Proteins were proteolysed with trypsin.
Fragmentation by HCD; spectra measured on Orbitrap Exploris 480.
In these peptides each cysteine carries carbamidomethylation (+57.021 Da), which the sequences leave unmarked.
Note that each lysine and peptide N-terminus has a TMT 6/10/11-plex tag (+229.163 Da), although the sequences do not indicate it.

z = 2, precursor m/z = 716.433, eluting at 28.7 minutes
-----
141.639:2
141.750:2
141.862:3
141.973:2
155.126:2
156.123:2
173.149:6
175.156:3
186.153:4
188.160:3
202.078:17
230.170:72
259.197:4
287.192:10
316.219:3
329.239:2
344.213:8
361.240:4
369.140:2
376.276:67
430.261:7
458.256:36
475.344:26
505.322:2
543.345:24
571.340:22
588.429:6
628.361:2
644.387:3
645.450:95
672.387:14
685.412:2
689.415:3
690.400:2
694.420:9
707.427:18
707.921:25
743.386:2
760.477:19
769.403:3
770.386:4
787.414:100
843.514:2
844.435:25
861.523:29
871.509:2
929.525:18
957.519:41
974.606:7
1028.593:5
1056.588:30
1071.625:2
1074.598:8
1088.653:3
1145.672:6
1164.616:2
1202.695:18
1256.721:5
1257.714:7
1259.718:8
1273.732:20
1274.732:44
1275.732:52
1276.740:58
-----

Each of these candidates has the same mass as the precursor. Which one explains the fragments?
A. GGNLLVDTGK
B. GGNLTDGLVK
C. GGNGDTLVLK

Choose B, GGNLTDGLVK. Compare the matched b and y ions: 10 for A, 18 for B and 10 for C.

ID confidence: confident
Fragment ions: 230.170 intact tag, 259.197 a1, 287.192 b1, 316.219 a2, 344.213 b2, 376.276 y1, 430.261 a3, 458.256 b3, 475.344 y2, 543.345 a4, 571.340 b4, 588.429 y3, 645.450 y4, 672.387 b5, 707.427 precursor-H2O++, 707.921 precursor-NH3++, 760.477 y5, 769.403 b6-H2O, 770.386 b6-NH3, 787.414 b6, 843.514 y6-H2O, 844.435 b7, 861.523 y6, 929.525 a8, 957.519 b8, 974.606 y7, 1028.593 a9, 1056.588 b9, 1071.625 y8-NH3, 1088.653 y8, 1145.672 y9